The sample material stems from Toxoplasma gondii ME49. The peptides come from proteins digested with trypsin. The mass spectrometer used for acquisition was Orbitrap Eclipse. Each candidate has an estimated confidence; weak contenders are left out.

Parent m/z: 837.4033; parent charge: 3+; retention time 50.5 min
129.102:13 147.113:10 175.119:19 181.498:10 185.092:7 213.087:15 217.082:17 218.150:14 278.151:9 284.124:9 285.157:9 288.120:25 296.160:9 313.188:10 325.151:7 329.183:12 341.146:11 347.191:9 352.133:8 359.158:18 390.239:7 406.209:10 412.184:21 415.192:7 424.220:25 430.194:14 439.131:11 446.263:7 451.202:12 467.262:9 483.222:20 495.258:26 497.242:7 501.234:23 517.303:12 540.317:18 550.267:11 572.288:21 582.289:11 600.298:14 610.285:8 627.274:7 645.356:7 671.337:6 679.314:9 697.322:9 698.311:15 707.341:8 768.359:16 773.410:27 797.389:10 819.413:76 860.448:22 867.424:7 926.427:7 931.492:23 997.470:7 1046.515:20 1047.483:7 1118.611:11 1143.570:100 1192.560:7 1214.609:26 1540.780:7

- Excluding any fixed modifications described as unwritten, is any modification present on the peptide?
  No, there is none to report.

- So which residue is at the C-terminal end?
  K = lysine.

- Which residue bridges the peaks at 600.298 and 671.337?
  The gap comes to 71.039. The residue that fits is alanine (A), residue mass 71.037.

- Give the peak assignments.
  y1 147.113 | y2 218.150 | y3 347.191 | y4 446.263 | y5 517.303 | y6 645.356 | y8 773.410 | y9 860.448 | y10 931.492 | y11 1046.515 | y12 1143.570 | y12(2+) 572.288 | y13 1214.609 | y16 1540.780 | y17(2+) 819.413 | b2 217.082 | b3 288.120 | b4 359.158 | b5 430.194 | b6 501.234 | b7 600.298 | b8 671.337 | y1-H2O 129.102 | y3-H2O 329.183 | b4-H2O 341.146 | b5-H2O 412.184 | b6-H2O 483.222 | b7-H2O 582.289 | internal DP-CO 185.092 | internal DP 213.087 | internal PPT-H2O 278.151 | internal APD 284.124 | internal AAAA 285.157 | internal PPT 296.160 | internal AAAV 313.188 | internal PPTQ 424.220 | internal PPTQA 495.258 | internal PTQAPD 610.285

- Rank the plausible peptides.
  1. SEAAAAVASDPPTQAPDASGAQAVEAK (99%)

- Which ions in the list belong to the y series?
  y1, y2, y3, y4, y5, y6, y8, y9, y10, y11, y12, y13, y16 and y17.

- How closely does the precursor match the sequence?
  The theoretical value, m/z 837.4050, yields a relative error of -2.1 ppm.

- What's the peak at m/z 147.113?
  m/z 147.113 is due to y1, that is, the last residue (K), charge 1+.